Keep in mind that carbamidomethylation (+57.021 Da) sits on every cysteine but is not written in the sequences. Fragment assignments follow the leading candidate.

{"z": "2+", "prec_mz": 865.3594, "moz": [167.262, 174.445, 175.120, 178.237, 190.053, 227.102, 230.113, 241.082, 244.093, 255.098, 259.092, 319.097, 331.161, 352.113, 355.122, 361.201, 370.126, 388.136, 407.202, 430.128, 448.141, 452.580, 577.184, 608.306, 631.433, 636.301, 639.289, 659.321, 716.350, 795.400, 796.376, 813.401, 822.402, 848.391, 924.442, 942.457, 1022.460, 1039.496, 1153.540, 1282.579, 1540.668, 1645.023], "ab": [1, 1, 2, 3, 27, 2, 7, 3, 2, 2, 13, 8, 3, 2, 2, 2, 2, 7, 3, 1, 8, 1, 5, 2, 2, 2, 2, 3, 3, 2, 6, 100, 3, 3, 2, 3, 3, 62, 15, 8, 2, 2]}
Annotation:
- 813.40: y7
- 1039.50: y9
- 190.05: b1
- 1153.54: y10
- 259.09: internal EE
- 1282.58: y11
- 319.10: b2
- 448.14: b3
- 388.14: internal EEE
- 796.38: y7-NH3
- 577.18: b4
- 407.20: y7²⁺
- 716.35: y6
- 659.32: y5
- 942.46: y8
- 241.08: internal EE-H2O
- 1022.46: y9-NH3
- 361.20: y2
- 227.10: internal PE
- 924.44: y8-H2O
- 1540.67: y13
- 795.40: y7-H2O
- 255.10: b2-CH4SO
- 370.13: internal EEE-H2O
- 244.09: internal EN
- 639.29: internal PGPSNW
- 175.12: y1
- 430.13: b3-H2O
What it could be:
1) [Acetyl]-M[Oxidation]EEENPEPGPSNWR [99%]
Elemental formula: C72H104N20O28S | Theoretical neutral mass: 1728.7050 Da | Backbone bonds with an ion: 11 of 13 | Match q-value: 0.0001 | Source protein: NFX1-type zinc finger-containing protein 1-like (LOC113498514, A0A7E5W1E6) | Species: Trichoplusia ni | Order not shown by the fragments: P10-N12

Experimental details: The study's record names Spodoptera frugiperda and Trichoplusia ni. Conditions of this sample: strain: High Five; material: cells; extract: tryptic peptides, high pH reversed-phase prefractionated; method: MaxQuant Andromeda peak list, HCD FTMS. The protease here was trypsin. These are deconvoluted peaks, so an ion of higher charge, the precursor included, can appear at its 1+ m/z.